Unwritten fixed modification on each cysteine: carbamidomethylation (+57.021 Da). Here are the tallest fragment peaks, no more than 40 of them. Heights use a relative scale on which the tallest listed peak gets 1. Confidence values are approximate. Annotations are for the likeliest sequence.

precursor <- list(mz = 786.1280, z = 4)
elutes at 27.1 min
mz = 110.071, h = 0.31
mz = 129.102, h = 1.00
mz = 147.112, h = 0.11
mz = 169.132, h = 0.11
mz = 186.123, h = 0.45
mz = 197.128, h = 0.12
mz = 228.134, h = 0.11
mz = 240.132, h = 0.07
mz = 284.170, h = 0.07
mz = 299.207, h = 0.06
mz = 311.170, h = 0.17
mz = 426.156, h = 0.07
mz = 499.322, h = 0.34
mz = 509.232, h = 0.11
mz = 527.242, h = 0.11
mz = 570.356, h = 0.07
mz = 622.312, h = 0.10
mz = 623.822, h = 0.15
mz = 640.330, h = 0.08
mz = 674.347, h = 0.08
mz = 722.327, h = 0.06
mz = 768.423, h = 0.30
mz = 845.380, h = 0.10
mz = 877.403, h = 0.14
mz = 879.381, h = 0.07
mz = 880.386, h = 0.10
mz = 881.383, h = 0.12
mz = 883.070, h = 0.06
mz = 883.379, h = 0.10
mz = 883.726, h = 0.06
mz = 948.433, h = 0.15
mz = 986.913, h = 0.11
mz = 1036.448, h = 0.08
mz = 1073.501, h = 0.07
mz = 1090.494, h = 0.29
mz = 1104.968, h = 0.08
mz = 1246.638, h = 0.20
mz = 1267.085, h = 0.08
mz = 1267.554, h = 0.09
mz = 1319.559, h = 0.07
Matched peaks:
y1	147.112
y2	284.170
y9	1090.494
y12	1319.559
y18(2+)	986.913
y19(2+)	1036.448
y20(2+)	1104.968
y26(3+)	948.433
b3	299.207
y1-18	129.102
int. PVN	311.170
imm H	110.071
Top candidate: LGKPVNPNLHVGICGEHGGDPSSVEFCHK
Confidence: 0.90
Modified residues: only the fixed ones
Monoisotopic mass: 3140.4920 Da
Error: -2.9 ppm
Intensity explained: 41%
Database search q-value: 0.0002
Neutral mass: 3140.483 Da
Residues whose order the peaks leave open: L1-K3, P4-L9, G12-H17, G18-D20, P21-C27

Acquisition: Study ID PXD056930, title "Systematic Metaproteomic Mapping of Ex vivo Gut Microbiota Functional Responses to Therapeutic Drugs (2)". The sample: organism: human gut metagenome; material: feces (ex vivo cultured gut microbiota). The digesting enzyme was trypsin. Acquisition details: instrument Orbitrap Exploris 480, fragmentation HCD.